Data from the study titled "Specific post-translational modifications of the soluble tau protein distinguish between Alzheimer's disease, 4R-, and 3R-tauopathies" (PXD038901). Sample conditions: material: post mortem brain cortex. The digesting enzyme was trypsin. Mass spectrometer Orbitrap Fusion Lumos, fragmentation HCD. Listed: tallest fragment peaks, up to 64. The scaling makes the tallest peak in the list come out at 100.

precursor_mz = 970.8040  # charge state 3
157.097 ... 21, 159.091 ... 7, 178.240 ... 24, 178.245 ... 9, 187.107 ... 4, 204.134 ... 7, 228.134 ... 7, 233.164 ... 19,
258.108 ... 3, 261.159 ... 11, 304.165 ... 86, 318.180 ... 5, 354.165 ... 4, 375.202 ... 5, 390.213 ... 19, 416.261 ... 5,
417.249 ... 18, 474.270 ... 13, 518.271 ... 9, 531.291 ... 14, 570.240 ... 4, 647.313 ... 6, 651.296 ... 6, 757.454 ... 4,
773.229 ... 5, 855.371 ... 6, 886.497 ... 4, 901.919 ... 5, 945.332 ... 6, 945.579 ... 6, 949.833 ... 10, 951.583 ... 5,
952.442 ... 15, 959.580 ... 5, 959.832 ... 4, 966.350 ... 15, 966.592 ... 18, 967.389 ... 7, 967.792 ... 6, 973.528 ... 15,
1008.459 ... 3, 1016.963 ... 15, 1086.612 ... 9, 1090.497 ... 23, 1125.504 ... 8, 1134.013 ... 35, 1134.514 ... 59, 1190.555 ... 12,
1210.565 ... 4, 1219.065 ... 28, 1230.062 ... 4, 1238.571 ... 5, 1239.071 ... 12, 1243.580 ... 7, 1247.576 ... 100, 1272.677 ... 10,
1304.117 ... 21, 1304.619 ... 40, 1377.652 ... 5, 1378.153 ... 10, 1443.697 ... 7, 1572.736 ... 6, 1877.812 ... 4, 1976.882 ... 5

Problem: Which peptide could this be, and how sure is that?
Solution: (carb)-LFIGGLSFETTEESLRNYYEQWGK, probability 0.90

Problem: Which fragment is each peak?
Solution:
ion	m/z
b1	157.10
imm. W	159.09
y2-NH3	187.11
y2	204.13
int IGG	228.13
int FI-CO	233.16
int EQ	258.11
int FI	261.16
b2	304.17
int FIG	318.18
int FIGG	375.20
y3	390.21
b3	417.25
b4	474.27
y4	518.27
b5	531.29
y5	647.31
y14++	901.92
y15++	952.44
y16-NH3++	1008.46
y16++	1016.96
y17++	1090.50
y18-NH3++	1125.50
y18++	1134.01
y18++ isotope	1134.51
y19++	1190.56
y20++	1219.07
y21-H2O++	1238.57
y21-NH3++	1239.07
y9	1243.58
y21++	1247.58
y22++	1304.12
y22++ isotope	1304.62
y23++	1377.65
y23++ isotope	1378.15
y11	1443.70
y12	1572.74

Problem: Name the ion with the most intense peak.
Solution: At m/z 1247.576: y21++, corresponding to the last 21 residues (GGLSFETTEESLRNYYEQWGK), charge 2+.

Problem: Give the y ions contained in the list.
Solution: y2, y3, y4, y5, y9, y11, y12, y14, y15, y16, y17, y18, y19, y20, y21, y22 and y23.

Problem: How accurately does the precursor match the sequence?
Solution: Theoretical m/z 970.8030; mass error +1.0 ppm.